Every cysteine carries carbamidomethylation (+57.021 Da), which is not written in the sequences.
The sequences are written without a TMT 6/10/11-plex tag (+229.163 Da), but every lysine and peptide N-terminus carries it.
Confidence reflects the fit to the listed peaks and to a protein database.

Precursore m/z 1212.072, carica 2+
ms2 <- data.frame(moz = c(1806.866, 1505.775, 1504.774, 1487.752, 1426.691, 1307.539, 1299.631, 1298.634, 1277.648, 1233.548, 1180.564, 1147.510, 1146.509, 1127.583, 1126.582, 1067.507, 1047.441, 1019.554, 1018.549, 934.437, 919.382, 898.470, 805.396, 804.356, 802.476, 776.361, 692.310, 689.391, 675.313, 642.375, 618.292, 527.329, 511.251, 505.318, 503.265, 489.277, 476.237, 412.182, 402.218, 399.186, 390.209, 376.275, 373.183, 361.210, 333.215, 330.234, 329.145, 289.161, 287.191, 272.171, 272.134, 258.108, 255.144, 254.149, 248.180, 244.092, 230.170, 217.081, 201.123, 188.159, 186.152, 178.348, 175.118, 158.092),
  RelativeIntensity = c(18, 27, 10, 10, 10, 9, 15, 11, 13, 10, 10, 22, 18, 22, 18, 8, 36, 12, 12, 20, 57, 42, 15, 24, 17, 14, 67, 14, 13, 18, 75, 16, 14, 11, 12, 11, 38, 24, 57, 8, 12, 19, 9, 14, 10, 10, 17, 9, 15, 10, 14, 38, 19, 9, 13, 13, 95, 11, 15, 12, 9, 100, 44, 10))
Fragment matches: intact tag = 230.170, b4 = 618.292, b7 = 919.382, b2 = 402.218, y1 = 175.118, b8 = 1047.441, b6 = 804.356, b9 isotope = 1147.510, b9 = 1146.509, y7 = 802.476, b1 = 287.191, y6 = 689.391, a6 = 776.361, y2-17 = 272.134, y11 = 1277.648, b5 = 675.313, y3 = 390.209, b3 = 503.265, y9 isotope = 1019.554, y9 = 1018.549, y4 = 489.277, y13-17 = 1487.752, y13 = 1504.774, y1-17 = 158.092, y2 = 289.161, y3-17 = 373.183
Peptide: GDTDGEDQVCVSEISIVTNR, probability 90%
Elemental formula: C95[13C]4H164N27[15N]O40S | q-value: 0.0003 | Protein: Aftiphilin (AFTPH, Q6ULP2) | Location: 289-308 | Neutral mass: 2422.129 Da | Order not fixed by the main ion series: C10-V11, S12-E13, S15-I16

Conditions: The study covers Homo sapiens and Mus musculus. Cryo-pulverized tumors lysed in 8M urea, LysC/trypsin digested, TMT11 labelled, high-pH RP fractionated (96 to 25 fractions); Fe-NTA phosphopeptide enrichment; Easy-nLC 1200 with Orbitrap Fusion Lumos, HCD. Experimental condition: material: patient-derived xenograft tumor; clinical group: ER-positive breast cancer; fraction: 05. Enzymatic digestion was performed using trypsin. These are HCD spectra.